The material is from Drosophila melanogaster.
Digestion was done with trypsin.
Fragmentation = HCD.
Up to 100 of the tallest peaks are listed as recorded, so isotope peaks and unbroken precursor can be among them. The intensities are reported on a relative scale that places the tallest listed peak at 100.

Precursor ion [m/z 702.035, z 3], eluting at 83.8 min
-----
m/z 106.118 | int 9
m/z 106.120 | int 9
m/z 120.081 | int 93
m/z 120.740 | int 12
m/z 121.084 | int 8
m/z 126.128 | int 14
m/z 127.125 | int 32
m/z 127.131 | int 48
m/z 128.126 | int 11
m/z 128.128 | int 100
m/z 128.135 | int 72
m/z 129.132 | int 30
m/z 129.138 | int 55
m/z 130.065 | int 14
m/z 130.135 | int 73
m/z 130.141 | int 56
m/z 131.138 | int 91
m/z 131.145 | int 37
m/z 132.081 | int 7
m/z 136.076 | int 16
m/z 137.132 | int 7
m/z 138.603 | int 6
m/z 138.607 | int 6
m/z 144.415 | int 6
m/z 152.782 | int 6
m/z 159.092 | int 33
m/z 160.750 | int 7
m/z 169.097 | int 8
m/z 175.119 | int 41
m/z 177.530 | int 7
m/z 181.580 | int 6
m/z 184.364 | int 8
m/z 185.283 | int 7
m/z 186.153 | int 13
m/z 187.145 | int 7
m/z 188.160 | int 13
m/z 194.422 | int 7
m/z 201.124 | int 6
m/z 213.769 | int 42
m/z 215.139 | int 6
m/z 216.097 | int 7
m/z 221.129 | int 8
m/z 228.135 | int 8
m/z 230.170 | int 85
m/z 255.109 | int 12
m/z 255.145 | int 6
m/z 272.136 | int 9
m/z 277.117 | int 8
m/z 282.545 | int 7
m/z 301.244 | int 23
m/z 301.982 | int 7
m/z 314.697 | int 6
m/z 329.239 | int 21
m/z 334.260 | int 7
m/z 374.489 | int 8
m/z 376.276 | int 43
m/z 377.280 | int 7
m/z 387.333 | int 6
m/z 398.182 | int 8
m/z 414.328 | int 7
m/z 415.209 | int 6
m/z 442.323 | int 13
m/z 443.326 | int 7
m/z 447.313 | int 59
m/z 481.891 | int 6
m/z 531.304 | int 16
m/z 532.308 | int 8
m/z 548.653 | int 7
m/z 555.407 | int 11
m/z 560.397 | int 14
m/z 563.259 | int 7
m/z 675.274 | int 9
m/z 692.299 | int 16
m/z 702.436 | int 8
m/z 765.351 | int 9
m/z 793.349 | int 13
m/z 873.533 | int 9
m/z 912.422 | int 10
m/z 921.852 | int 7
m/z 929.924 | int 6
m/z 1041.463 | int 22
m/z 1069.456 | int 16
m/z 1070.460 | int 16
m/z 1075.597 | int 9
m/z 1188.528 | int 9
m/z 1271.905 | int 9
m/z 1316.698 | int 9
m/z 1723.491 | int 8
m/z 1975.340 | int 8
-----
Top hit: RDYQETFEFINTLAK(+229.16)
Conf.: secure, 99%
Chemical formula: C93[13C]4H147N22[15N]O29; Backbone bonds with an ion: 8 of 14
Marked peaks:
376.28  y1+ +K(+229.16)
447.31  y2+ +A
560.40  y3+ +L
272.14  b2+ +RD
563.26  b4+ +YQ
692.30  b5+ +E
793.35  b6+ +T
1069.46  b8+ +FE
255.11  b2-NH3+
675.27  b5-NH3+
765.35  a6+
1041.46  a8+
120.08  imm(F)
136.08  imm(Y)
230.17  whole tag
126.13  tag reporter
127.13  tag reporter
127.13  tag reporter
128.13  tag reporter
128.13  tag reporter
128.14  tag reporter
129.13  tag reporter
129.14  tag reporter
130.14  tag reporter
130.14  tag reporter
131.14  tag reporter
131.15  tag reporter
121.08  imm(F) isotope
377.28  y1+ isotope
1070.46  b8+ isotope